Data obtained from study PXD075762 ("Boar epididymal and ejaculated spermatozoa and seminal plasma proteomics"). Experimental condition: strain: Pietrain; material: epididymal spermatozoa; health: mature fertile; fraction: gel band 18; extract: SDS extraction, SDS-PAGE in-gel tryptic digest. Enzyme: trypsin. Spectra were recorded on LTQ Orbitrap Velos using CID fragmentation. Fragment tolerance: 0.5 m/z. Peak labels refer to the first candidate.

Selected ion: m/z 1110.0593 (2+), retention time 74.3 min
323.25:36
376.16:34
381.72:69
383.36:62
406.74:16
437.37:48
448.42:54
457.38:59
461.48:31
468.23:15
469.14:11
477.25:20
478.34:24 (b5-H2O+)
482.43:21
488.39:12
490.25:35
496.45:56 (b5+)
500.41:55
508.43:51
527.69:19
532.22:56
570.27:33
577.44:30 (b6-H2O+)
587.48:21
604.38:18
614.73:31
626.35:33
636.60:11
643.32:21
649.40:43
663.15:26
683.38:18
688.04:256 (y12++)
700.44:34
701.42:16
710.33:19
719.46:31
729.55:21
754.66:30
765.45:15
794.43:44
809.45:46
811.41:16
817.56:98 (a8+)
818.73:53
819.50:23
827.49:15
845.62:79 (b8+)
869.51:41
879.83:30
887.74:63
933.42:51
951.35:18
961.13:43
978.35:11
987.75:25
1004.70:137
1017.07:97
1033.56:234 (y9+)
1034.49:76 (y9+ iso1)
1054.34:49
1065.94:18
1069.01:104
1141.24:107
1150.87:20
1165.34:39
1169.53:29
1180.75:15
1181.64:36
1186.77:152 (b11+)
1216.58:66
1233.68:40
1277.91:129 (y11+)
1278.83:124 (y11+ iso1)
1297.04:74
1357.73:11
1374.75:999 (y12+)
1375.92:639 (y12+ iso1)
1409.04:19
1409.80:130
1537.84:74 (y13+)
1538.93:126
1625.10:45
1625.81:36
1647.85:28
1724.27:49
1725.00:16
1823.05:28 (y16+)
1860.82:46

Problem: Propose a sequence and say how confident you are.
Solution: LDAPVVSYPPFPGNEANYLR (0.99)

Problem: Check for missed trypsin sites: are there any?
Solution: No missed cleavages.